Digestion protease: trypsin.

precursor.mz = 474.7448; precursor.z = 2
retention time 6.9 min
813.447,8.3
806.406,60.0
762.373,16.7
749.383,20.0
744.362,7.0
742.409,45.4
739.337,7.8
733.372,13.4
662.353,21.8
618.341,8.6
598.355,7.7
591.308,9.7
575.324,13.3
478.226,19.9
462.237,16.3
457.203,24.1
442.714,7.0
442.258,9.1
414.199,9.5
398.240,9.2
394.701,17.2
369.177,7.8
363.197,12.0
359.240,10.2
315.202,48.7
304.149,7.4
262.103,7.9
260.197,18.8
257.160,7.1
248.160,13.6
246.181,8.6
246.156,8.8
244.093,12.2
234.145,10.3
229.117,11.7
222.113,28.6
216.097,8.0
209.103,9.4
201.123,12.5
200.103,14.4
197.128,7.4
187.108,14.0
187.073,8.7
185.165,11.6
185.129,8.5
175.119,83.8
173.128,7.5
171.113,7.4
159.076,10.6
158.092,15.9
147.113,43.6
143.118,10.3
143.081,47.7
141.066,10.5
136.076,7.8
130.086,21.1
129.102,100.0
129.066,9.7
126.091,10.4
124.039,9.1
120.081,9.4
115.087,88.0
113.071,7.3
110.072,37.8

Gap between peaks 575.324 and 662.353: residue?
The interval measures 87.029 and matches serine (S), residue mass 87.032.

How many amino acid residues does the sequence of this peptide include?
Peptide length = 10 residues.

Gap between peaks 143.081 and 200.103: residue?
The two peaks differ by 57.022; this matches glycine (G), residue mass 57.021.

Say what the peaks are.
147.113 → y1
315.202 → y3
462.237 → y4
575.324 → y5
662.353 → y6
749.383 → y7
806.406 → y8
143.081 → b2
200.103 → b3
129.102 → y1-H2O
130.086 → y1-NH3
201.123 → y2-NH3
398.240 → y4-CH4SO
598.355 → y6-CH4SO
742.409 → y8-CH4SO
394.701 → y8-H2O²⁺
813.447 → y9-CH4SO
115.087 → a2
216.097 → internal-AGS

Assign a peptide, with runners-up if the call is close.
  AAGSSIM(+15.99)PAK (99%)

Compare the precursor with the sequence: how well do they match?
The mass error is +0.5 ppm, as the calculated m/z is 474.7446.

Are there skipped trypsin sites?
None.

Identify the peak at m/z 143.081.
m/z 143.081, ion b2, the first 2 residues (AA), charge 1+.

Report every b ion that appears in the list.
b2 and b3.